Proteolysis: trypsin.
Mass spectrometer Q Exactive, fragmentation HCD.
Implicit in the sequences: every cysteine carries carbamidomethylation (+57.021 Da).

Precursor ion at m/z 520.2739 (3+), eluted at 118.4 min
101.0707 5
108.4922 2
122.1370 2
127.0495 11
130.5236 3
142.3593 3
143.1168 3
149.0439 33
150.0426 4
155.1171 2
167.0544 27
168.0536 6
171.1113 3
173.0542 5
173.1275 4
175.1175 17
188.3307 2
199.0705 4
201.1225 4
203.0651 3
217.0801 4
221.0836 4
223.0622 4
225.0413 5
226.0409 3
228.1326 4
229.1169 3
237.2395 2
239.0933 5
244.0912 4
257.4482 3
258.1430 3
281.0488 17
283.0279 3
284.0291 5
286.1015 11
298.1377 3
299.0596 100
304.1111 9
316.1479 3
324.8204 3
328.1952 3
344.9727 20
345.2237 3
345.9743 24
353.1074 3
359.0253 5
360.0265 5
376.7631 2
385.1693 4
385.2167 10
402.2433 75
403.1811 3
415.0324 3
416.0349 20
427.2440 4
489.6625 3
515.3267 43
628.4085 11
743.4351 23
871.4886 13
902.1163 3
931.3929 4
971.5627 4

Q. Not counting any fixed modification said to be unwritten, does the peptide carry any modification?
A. No, there is none to report.

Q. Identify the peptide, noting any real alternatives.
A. GDISDTVQDLLGGLR
Estimated confidence: 99%

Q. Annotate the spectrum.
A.
m/z 101.0707: immonium Q
m/z 173.0542: b2
m/z 175.1175: y1
m/z 228.1326: internal-LGG
m/z 258.1430: a3
m/z 286.1015: internal-SDT-H2O
m/z 298.1377: internal-DIS-H2O
m/z 304.1111: internal-SDT
m/z 316.1479: internal-DIS
m/z 328.1952: y3-NH3
m/z 345.2237: y3
m/z 385.2167: y4-NH3
m/z 402.2433: y4
m/z 403.1811: internal-SDTV
m/z 427.2440: y8-H2O²⁺
m/z 515.3267: y5
m/z 628.4085: y6
m/z 743.4351: y7
m/z 871.4886: y8
m/z 931.3929: b9

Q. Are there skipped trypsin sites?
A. None present.

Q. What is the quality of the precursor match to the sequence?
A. Calculated m/z: 520.2739; error: 0.0 ppm.

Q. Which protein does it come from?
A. GMP reductase (bma-gmpr-1, A0A0K0JBQ6), residues 302 to 316.

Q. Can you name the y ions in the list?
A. y1, y3, y4, y5, y6, y7 and y8.